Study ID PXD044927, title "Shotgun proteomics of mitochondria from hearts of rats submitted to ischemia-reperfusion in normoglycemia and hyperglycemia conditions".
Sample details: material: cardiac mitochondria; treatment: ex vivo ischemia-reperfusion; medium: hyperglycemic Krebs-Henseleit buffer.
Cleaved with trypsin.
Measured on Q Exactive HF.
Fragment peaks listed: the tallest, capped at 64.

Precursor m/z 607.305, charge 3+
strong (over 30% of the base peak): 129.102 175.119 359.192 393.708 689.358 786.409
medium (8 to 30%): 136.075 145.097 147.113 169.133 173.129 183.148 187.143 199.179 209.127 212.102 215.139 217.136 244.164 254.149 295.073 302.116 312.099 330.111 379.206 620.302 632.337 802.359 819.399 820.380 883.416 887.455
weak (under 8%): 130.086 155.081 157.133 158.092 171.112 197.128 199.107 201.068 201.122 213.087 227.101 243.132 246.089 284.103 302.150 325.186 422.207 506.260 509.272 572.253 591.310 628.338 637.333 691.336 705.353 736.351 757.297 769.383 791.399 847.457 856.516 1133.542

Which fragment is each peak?
158.092 y1-NH3, 175.119 y1, 201.068 a1, 393.708 y7++, 572.253 b4, 632.337 y5, 689.358 y6, 769.383 y7-NH3, 786.409 y7, 802.359 b6-H2O, 887.455 y8

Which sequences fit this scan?
#1 C(+125.05)KSQFTITPGSEQIR (99%)